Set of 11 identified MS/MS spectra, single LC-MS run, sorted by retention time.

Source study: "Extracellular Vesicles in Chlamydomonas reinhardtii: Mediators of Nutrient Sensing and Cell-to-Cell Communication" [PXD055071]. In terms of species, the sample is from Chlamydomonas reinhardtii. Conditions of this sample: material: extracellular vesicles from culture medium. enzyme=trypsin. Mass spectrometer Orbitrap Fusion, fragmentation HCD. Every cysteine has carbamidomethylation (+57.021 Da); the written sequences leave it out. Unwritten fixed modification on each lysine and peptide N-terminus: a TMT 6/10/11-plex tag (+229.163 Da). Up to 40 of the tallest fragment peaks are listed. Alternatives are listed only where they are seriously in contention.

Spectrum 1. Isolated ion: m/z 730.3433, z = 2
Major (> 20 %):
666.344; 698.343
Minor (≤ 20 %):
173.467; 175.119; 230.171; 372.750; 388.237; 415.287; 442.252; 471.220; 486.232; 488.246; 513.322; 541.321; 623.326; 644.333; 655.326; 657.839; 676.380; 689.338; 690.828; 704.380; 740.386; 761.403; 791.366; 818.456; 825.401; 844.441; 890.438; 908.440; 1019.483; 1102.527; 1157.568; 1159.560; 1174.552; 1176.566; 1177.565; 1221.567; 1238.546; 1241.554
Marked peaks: y1 (175.119), whole tag (230.171), b2-CH4SO (442.252), y4-NH3 (471.220), y4 (488.246), b3-CH4SO (541.321), precursor-CH4SO^2+ (698.343), b4-CH4SO (704.380), b5-CH4SO (761.403), y7-CH4SO (791.366), b5 (825.401), y8-CH4SO (890.438), b6-CH4SO (908.440), y9-CH4SO (1019.483), b9-CH4SO (1221.567)
Potential peptides:
1) M(+15.99)EVYGM(+15.99)PTDR - good
Monoisotopic mass: 1458.6686 Da
Share of listed intensity explained: 37%
Backbone bonds with an ion: 3 of 9
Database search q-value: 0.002
Organism: Chlamydomonas reinhardtii

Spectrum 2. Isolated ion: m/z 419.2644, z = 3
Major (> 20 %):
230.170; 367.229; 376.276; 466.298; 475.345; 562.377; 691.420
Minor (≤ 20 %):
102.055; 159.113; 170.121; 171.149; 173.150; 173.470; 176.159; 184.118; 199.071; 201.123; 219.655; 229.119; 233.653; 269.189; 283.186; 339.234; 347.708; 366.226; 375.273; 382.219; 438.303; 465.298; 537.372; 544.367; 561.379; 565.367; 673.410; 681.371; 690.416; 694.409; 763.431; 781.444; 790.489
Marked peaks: immonium E (102.055), b1^2+ (184.118), internal VE-CO (201.123), internal VE (229.119), whole tag (230.170), b2^2+ (233.653), b3^2+ (283.186), a1 (339.234), b4^2+ (347.708), b1 (367.229), y1 (376.276), b5-H2O^2+ (382.219), a2 (438.303), b2 (466.298), y2 (475.345), a3 (537.372), y3-H2O (544.367), y3 (562.377), b3 (565.367), y4-H2O (673.410), y4 (691.420), b4 (694.409), b5-H2O (763.431), b5 (781.444), y5 (790.489)
Potential peptides:
1) HVVESVK - firm
Monoisotopic mass: 1254.7702 Da
Share of listed intensity explained: 90%
Backbone bonds with an ion: 6 of 6
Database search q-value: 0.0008
Organism: Chlamydomonas reinhardtii

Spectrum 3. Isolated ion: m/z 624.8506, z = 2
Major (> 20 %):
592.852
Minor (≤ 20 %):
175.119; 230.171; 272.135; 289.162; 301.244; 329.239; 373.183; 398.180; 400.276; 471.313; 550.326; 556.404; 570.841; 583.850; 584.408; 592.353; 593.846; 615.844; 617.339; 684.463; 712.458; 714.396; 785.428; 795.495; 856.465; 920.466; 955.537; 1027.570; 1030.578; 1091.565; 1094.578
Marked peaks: y1 (175.119), whole tag (230.171), y3-NH3 (272.135), y3 (289.162), a1 (301.244), b1 (329.239), y4-NH3 (373.183), b2 (400.276), b3 (471.313), precursor-CH4SO^2+ (592.852), precursor-H2O^2+ (615.844), a5 (684.463), b5 (712.458), y8-CH4SO (785.428), b6-CH4SO (795.495), y9-CH4SO (856.465), y9 (920.466)
Potential peptides:
1) VAAIQM(+15.99)TGGR - good
Monoisotopic mass: 1247.6859 Da
Share of listed intensity explained: 77%
Backbone bonds with an ion: 6 of 9
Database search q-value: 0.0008

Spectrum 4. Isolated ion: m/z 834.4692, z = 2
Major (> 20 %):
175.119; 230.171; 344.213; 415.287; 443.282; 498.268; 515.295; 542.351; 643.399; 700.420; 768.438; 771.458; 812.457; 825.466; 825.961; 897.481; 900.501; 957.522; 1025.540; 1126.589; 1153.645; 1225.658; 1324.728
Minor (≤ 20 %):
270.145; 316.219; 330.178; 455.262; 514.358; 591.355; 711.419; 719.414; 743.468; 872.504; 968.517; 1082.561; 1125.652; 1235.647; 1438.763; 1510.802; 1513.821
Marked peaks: y1 (175.119), whole tag (230.171), internal PAT (270.145), a1 (316.219), y3-NH3 (330.178), b1 (344.213), a2 (415.287), b2 (443.282), y5-NH3 (498.268), a3 (514.358), y5 (515.295), b3 (542.351), b4 (643.399), b5 (700.420), y7 (711.419), a6 (743.468), y8 (768.438), b6 (771.458), precursor-H2O^2+ (825.466), precursor-NH3^2+ (825.961), a7 (872.504), y9 (897.481), b7 (900.501), b8 (957.522), y10 (968.517), y11 (1025.540), a10 (1125.652), y12 (1126.589), b10 (1153.645), y13 (1225.658), y14 (1324.728)
Potential peptides:
1) NVVTGAEGPVPATAR - firm
Monoisotopic mass: 1666.9205 Da
Share of listed intensity explained: 92%
Backbone bonds with an ion: 10 of 14
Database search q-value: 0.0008
Organism: Chlamydomonas reinhardtii

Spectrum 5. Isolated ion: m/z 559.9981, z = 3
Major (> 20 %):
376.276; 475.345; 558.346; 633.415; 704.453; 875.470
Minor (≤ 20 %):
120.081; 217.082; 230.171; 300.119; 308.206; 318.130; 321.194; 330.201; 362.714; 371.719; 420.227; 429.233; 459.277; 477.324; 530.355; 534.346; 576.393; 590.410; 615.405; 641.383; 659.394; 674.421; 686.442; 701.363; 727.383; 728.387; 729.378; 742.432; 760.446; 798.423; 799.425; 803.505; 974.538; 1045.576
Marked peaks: internal TD (217.082), whole tag (230.171), internal TTD-H2O (300.119), y4-H2O^2+ (308.206), internal TTD (318.130), y1 (376.276), b3 (459.277), y2 (475.345), a4 (530.355), b4 (558.346), y3 (576.393), y4-H2O (615.405), y4 (633.415), b5-H2O (641.383), b5 (659.394), y5-H2O (686.442), y5 (704.453), b6-H2O (742.432), b6 (760.446), b7 (875.470), b8 (974.538), b9 (1045.576)
Potential peptides:
1) AGTVTTDVAGTVK - firm
Monoisotopic mass: 1676.9714 Da
Share of listed intensity explained: 80%
Backbone bonds with an ion: 10 of 12
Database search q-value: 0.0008
Organism: Chlamydomonas reinhardtii

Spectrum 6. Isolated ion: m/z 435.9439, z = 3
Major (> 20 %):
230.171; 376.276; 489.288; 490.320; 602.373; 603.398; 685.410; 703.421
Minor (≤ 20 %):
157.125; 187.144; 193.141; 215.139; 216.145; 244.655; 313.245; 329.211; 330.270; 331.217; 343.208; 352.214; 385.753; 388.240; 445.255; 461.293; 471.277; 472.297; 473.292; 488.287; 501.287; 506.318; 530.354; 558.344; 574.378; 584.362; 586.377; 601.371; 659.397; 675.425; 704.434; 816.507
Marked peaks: internal TL-CO (187.144), internal TL (215.139), whole tag (230.171), b1 (331.217), y1 (376.276), b2 (388.240), a3 (461.293), b3-H2O (471.277), y2-NH3 (473.292), b3 (489.288), y2 (490.320), a4 (574.378), b4-H2O (584.362), y3-NH3 (586.377), b4 (602.373), y3 (603.398), a5 (675.425), b5-H2O (685.410), b5 (703.421), b6 (816.507)
Potential peptides:
1) TGTLTLNK - firm
Monoisotopic mass: 1304.8069 Da
Share of listed intensity explained: 84%
Backbone bonds with an ion: 7 of 7
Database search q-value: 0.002

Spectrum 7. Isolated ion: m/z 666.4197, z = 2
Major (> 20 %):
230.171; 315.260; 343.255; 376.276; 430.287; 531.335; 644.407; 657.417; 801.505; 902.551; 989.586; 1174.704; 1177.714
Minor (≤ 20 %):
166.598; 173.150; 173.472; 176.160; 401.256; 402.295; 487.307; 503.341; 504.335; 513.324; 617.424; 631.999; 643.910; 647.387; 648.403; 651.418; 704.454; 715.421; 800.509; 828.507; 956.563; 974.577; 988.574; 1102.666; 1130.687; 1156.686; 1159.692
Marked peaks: whole tag (230.171), a1 (315.260), b1 (343.255), y1 (376.276), y5^2+ (401.256), a2 (402.295), b2 (430.287), y2-NH3 (487.307), a3 (503.341), y2 (504.335), b3-H2O (513.324), b3 (531.335), y3 (617.424), precursor-H2O^2+ (657.417), y4 (704.454), b5 (715.421), a6 (800.509), y5 (801.505), b6 (828.507), y6 (902.551), b7 (956.563), y7 (989.586)
Potential peptides:
1) ISTPSLQK - firm
Monoisotopic mass: 1330.8226 Da
Share of listed intensity explained: 67%
Backbone bonds with an ion: 7 of 7
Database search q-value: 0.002
Organism: Chlamydomonas reinhardtii

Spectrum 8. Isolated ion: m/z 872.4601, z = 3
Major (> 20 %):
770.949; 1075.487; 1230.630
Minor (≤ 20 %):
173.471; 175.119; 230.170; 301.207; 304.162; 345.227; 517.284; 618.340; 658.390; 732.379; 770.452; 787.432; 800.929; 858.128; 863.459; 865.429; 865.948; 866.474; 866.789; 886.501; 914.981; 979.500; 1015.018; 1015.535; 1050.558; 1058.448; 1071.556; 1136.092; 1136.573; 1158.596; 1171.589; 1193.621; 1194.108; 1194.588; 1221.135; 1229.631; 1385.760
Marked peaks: y1 (175.119), whole tag (230.170), b1 (301.207), y3 (345.227), b3 (517.284), b4 (618.340), y6 (658.390), b5 (732.379), y12^2+ (770.949), y7 (787.432), b11^2+ (800.929), b12^2+ (865.429), precursor-H2O^3+ (866.474), precursor-NH3^3+ (866.789), y8 (886.501), b13^2+ (914.981), b14^2+ (979.500), b15^2+ (1015.018), y9 (1015.535), b8-NH3 (1058.448), b16^2+ (1071.556), b8 (1075.487), b17^2+ (1136.092), b18^2+ (1171.589), b19^2+ (1221.135)
Potential peptides:
1) ASETNNNDPAKEVEALEAVR - firm
Monoisotopic mass: 2614.3604 Da
Share of listed intensity explained: 76%
Backbone bonds with an ion: 14 of 19
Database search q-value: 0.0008
Organism: Chlamydomonas reinhardtii

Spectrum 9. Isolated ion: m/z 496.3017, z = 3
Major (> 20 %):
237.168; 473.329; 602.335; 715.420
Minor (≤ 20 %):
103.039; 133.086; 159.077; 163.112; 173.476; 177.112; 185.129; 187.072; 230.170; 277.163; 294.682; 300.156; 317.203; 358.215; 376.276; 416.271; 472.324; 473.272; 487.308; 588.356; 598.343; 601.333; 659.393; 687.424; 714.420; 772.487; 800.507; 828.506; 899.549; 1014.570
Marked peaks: internal AD-CO (159.077), internal LA (185.129), internal AD (187.072), whole tag (230.170), y2^2+ (237.168), y3^2+ (294.682), internal ADL (300.156), b1 (317.203), y1 (376.276), b2 (416.271), y2 (473.329), b3 (487.308), y3 (588.356), b4 (602.335), y4 (659.393), a5 (687.424), b5 (715.420), a6 (800.507), b6 (828.506), b7 (899.549), b8 (1014.570)
Potential peptides:
1) SVADLLADPK - firm
Monoisotopic mass: 1485.8808 Da
Share of listed intensity explained: 93%
Backbone bonds with an ion: 9 of 9
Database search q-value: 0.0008
Organism: Chlamydomonas reinhardtii

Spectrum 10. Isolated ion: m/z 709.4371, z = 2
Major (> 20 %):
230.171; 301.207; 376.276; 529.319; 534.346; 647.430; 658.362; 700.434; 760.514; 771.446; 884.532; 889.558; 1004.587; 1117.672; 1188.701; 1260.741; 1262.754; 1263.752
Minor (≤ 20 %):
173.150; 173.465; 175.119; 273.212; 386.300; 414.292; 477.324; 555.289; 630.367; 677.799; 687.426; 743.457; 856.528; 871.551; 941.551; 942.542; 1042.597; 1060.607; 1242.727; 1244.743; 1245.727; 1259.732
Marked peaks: whole tag (230.171), a1 (273.212), b1 (301.207), y1 (376.276), a2 (386.300), b2 (414.292), y2 (477.324), b3 (529.319), y3 (534.346), a4 (630.367), y4 (647.430), b4 (658.362), precursor-H2O^2+ (700.434), a5 (743.457), y5 (760.514), b5 (771.446), y6-H2O (871.551), b6 (884.532), y6 (889.558), b7 (941.551), y7 (1004.587), b8 (1042.597), y8 (1117.672)
Potential peptides:
1) ALDELIGTK - firm
Monoisotopic mass: 1416.8594 Da
Share of listed intensity explained: 70%
Backbone bonds with an ion: 8 of 8
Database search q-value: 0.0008

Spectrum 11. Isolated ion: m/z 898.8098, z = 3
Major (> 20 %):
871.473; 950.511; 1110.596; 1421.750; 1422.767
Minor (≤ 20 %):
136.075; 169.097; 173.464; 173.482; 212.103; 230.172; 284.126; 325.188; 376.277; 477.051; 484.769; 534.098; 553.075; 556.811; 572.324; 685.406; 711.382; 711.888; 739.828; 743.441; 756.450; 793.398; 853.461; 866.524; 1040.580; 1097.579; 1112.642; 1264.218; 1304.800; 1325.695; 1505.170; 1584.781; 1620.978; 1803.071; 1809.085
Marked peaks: immonium Y (136.075), internal PA (169.097), internal PN (212.103), whole tag (230.172), internal ADP (284.126), internal PNL (325.188), b4 (572.324), b5 (685.406), y12^2+ (711.382), y12^2+ M+1 (711.888), b6 (756.450), y7 (853.461), b7 (871.473), y8 (950.511), y9 (1097.579), b10 (1110.596), y12 (1421.750)
Potential peptides:
1) AAEALADPAAYPNLFPHLDEALR - good
Monoisotopic mass: 2693.4016 Da
Share of listed intensity explained: 63%
Backbone bonds with an ion: 9 of 22
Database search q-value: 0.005
Organism: Chlamydomonas reinhardtii